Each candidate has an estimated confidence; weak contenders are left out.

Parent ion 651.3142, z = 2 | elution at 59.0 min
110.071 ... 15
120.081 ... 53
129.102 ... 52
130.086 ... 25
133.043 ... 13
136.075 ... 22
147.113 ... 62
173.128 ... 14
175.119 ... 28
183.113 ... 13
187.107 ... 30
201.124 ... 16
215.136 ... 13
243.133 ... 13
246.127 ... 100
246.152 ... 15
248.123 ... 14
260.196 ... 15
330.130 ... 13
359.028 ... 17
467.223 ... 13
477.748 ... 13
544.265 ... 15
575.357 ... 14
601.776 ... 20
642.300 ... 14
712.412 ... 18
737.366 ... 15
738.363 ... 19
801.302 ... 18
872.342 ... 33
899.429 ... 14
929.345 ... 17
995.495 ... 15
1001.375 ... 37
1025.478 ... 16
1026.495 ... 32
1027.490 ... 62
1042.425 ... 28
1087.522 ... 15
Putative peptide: VDDEMHAMLIK
Probability: 0.99
PTMs: none
Formula: C55H92N14O18S2
Calculated monoisotopic mass: 1300.6155 Da
Backbone bonds with an ion: 8 of 10
Observed mass: 1300.614 Da
Identified fragments:
y(1)	147.11
y(1)-H2O	129.10
a(2)	187.11
b(9)	1042.43
y(1)-NH3	130.09
y(10)(2+)	601.78
y(6)	712.41
b(8)	929.35
y(9)(2+)	544.27
y(2)	260.20
y(9)	1087.52
imm. H	110.07
y(5)	575.36
p-H2O(2+)	642.30
y(8)-H2O(2+)	477.75
b(3)	330.13

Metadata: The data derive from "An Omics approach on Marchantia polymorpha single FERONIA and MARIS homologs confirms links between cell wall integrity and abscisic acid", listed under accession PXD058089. Taxonomy: Marchantia polymorpha. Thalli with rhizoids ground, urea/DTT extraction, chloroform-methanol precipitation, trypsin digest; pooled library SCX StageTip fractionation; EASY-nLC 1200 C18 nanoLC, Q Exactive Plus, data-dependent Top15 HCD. The digest was prepared with trypsin. Mass spectrometer: Q Exactive Plus. Fragmentation method: HCD.